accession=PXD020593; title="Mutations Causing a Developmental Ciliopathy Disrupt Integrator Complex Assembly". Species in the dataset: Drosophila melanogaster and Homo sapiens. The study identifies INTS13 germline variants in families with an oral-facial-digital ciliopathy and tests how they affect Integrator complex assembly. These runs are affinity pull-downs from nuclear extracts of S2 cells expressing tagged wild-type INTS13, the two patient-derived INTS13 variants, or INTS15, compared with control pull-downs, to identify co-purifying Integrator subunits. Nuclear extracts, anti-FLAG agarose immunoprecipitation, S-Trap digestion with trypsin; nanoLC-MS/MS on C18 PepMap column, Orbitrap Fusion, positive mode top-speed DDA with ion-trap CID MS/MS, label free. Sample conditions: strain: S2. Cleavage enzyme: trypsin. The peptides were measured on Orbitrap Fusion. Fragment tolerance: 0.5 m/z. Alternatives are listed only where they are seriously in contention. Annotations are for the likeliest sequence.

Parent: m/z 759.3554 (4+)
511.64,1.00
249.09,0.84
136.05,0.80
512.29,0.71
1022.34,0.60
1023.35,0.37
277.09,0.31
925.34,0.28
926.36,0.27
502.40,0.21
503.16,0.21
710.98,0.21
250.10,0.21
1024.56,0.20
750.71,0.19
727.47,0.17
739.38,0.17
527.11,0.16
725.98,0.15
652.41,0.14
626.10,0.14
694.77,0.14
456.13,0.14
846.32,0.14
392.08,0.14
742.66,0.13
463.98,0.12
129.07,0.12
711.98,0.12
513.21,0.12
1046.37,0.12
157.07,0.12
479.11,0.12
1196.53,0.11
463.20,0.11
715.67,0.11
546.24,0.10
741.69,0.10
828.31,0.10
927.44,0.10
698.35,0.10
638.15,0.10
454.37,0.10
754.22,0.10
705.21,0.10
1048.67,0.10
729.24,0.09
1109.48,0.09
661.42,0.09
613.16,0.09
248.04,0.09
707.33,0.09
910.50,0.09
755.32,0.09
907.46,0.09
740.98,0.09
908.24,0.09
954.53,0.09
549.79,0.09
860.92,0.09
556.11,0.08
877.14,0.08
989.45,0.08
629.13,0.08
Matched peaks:
- 136.05: imm Y
- 248.04: y2
- 249.09: a2
- 277.09: b2
- 392.08: b3
- 456.13: y4
- 463.20: y9 2+
- 479.11: b4
- 511.64: y10 2+
- 527.11: y5
- 626.10: y6
- 661.42: b14 2+
- 727.47: y7
- 754.22: b7
- 828.31: y8
- 907.46: y9-H2O
- 925.34: y9
- 1022.34: y10
- 1023.35: y10 iso1
- 1046.37: b23-H2O 2+
- 1109.48: y11
- 1196.53: y12
Best candidate: YLDSSTSSGSHGAAGATNSSSSPPTTVAAHTK
Reliability: 99%
Mods: none
Explained intensity: 51%
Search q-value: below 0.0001
Observed mass: 3033.392 Da
Order not shown by the fragments: Y1-L2, S5-S7, S8-A14, G15-S20, A29-H30, T31-K32